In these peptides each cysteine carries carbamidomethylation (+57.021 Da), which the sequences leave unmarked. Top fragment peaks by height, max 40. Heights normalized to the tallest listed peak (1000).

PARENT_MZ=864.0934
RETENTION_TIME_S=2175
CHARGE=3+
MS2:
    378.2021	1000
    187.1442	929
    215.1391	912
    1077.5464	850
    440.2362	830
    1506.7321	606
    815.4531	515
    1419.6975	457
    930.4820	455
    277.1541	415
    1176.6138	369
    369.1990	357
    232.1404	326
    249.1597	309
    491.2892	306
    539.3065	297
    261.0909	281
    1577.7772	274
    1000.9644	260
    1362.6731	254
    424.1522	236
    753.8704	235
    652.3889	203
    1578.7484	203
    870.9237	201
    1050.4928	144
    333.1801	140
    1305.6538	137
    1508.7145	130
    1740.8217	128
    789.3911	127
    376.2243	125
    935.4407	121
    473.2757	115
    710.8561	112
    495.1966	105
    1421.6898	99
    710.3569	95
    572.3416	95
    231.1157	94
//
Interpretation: TLYLVMEYASGGEVFDYLVAHGR
Estimated probability: 99%
Elemental formula: C119H176N28O35S
Monoisotopic mass: 2589.2574 Da
Error: +0.4 ppm
Share of listed intensity explained: 95%
Bonds covered: 20 of 22
Precursor neutral mass: 2589.258 Da
Explained peaks:
232.1404 y2
369.1990 y3
440.2362 y4
539.3065 y5
652.3889 y6
815.4531 y7
930.4820 y8
1077.5464 y9
1176.6138 y10
1305.6538 y11
1362.6731 y12
1419.6975 y13
710.3569 y13(2+)
1506.7321 y14
753.8704 y14(2+)
1577.7772 y15
789.3911 y15(2+)
1740.8217 y16
870.9237 y16(2+)
935.4407 y17(2+)
1000.9644 y18(2+)
1050.4928 y19(2+)
215.1391 b2
378.2021 b3
491.2892 b4
473.2757 b4-18
572.3416 b5-18
187.1442 a2
231.1157 int. VM
249.1597 int. LY-28
261.0909 int. ME
277.1541 int. LY
376.2243 int. YLV
424.1522 int. MEY
710.8561 y13(2+) M+1

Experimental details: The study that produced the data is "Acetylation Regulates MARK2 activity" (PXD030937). The sample under study is from Homo sapiens. Conditions of this sample: strain: 293A; material: immunopurified MARK2 gel band from transfected cells; genotype: MARK2-K82R (kinase inactive) overexpression. Cleaved with trypsin. Spectra from Q Exactive HF, fragmentation method HCD.